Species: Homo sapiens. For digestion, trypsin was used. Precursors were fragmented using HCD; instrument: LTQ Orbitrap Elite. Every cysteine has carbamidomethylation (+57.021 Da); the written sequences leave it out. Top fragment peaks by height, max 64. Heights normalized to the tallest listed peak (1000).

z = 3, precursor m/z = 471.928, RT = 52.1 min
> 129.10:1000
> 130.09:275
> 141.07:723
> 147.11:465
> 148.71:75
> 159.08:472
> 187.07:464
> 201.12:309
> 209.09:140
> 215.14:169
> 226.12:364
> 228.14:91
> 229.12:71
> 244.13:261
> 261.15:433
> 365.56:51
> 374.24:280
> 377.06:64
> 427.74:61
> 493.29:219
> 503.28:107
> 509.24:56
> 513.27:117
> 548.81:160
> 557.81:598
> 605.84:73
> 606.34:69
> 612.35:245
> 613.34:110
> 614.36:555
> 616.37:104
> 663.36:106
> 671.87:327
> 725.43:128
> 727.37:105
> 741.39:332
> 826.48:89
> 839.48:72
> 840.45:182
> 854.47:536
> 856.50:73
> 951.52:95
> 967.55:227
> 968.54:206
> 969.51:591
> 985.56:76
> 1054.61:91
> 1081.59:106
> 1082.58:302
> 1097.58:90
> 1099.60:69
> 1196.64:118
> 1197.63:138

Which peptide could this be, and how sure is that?
  ADIENRVLELNK, confident

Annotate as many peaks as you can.
129.10,y1-H2O
130.09,y1-NH3
147.11,y1
159.08,a2
187.07,b2
201.12,int. DI-CO
228.14,int. LN
229.12,int. DI
244.13,y2-NH3
261.15,y2
374.24,y3
493.29,y8^2
503.28,y4
548.81,y9-H2O^2
557.81,y9^2
605.84,y10-NH3^2
614.36,y10^2
616.37,y5
663.36,y11-NH3^2
671.87,y11^2
968.54,y8-NH3
1097.58,y9-NH3

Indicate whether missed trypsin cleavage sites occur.
The chain stayed uncut after R6, which makes 1.